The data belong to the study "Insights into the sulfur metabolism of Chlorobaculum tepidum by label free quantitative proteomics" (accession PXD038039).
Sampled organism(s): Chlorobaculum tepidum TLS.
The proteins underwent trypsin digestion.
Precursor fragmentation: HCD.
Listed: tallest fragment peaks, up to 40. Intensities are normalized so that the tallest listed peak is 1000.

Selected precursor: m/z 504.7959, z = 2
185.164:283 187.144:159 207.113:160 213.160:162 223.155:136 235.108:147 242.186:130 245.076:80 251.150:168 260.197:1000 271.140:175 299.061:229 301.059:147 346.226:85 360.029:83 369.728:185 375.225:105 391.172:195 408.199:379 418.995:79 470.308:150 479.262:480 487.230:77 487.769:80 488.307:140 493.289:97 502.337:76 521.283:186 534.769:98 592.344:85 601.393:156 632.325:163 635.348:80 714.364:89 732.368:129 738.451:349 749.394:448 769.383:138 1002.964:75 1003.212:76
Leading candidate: NGVHIIDLK (0.99)
PTMs: none; Formula: C45H77N13O13; Calculated monoisotopic mass: 1007.5764 Da; Explained intensity: 61%; Species: Chlorobaculum tepidum; Measured neutral mass: 1007.577 Da
Fragment ions: internal HI-CO (223.155) | y2-H2O (242.186) | internal HI (251.150) | y2 (260.197) | b3 (271.140) | y6²⁺ (369.728) | y3 (375.225) | b4-NH3 (391.172) | b4 (408.199) | internal HIID (479.262) | y4 (488.307) | a5 (493.289) | b5 (521.283) | y5 (601.393) | b7-NH3 (732.368) | y6 (738.451) | b7 (749.394)